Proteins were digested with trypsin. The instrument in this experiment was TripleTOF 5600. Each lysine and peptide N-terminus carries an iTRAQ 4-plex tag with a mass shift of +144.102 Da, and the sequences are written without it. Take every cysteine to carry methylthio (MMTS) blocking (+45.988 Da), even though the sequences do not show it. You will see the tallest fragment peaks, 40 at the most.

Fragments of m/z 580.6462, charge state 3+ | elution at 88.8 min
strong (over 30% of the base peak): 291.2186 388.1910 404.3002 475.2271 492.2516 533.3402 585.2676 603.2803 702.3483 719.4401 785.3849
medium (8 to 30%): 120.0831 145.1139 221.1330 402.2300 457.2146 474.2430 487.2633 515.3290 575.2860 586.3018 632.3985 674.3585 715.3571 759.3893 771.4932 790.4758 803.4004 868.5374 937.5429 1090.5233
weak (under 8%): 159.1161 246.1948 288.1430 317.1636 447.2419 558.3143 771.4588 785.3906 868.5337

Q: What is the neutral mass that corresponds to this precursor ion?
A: The neutral mass is 1738.917 Da, from (m/z − 1.00728) × 3.

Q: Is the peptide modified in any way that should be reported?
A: No modification to report.

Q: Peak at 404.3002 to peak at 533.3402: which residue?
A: The difference is 129.0400, which corresponds to glutamate (E), residue mass 129.0426.

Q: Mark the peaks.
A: imm(F) (120.0831); y1+ (291.2186); b3+ (388.1910); y2+ (404.3002); b4-H2O+ (457.2146); b4+ (475.2271); y3-H2O+ (515.3290); y3+ (533.3402); a5+ (575.2860); b5-H2O+ (585.2676); b5+ (603.2803); y4+ (632.3985); a6+ (674.3585); b6+ (702.3483); y5+ (719.4401); b7-H2O+ (785.3906); y6+ (790.4758); b7+ (803.4004); y7+ (937.5429); b10-H2O+ (1090.5233)

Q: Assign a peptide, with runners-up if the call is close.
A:
* AGDSQVTFASVELK, confident

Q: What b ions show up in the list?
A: b3, b4, b5, b6 and b7.

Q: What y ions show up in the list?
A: y1, y2, y3, y4, y5, y6 and y7.

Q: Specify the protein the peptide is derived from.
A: YicC family protein (A4H96_12335, A0A179B7Q4), residues 260 to 273 (other genes whose proteins hold it: 1).

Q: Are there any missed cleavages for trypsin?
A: No site was missed.